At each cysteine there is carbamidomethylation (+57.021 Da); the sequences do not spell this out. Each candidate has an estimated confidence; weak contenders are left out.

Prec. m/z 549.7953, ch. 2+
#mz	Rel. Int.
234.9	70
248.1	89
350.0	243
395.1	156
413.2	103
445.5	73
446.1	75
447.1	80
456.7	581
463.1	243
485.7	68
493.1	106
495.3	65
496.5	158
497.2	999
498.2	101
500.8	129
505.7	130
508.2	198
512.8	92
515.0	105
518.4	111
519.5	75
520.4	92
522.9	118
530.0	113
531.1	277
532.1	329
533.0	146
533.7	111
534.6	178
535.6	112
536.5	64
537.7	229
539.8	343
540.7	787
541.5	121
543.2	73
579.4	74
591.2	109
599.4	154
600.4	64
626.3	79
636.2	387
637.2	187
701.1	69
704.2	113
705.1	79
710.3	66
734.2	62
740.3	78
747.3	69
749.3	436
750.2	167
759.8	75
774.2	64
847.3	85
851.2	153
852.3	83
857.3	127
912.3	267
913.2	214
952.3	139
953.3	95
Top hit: DAYLQIFTK (0.99)
Modified residues: none; Formula: C52H79N11O15; Monoisotopic mass: 1097.5757 Da; Precursor error: +0.3 ppm; Share of listed intensity explained: 42%; Observed mass: 1097.576 Da
Marked peaks: 248.1: y2, 350.0: b3, 395.1: y3, 446.1: b4-NH3, 456.7: y7(2+), 463.1: b4, 508.2: y4, 540.7: p-H2O(2+), 591.2: b5, 636.2: y5, 637.2: y5 isotope, 704.2: b6, 749.3: y6, 750.2: y6 isotope, 851.2: b7, 852.3: b7 isotope, 912.3: y7, 952.3: b8, 953.3: b8 isotope

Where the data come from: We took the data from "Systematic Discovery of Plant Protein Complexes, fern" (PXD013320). The sample analysed here came from Ceratopteris richardii. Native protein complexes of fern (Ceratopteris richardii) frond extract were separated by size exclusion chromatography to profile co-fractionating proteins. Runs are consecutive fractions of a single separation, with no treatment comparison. Sample details: run type: fraction series; material: frond extract; extract: native extract, size exclusion chromatography. Proteolytic enzyme: trypsin. The peptides were measured on Orbitrap Fusion. Low-resolution MS/MS; allow 0.5 m/z on fragment masses.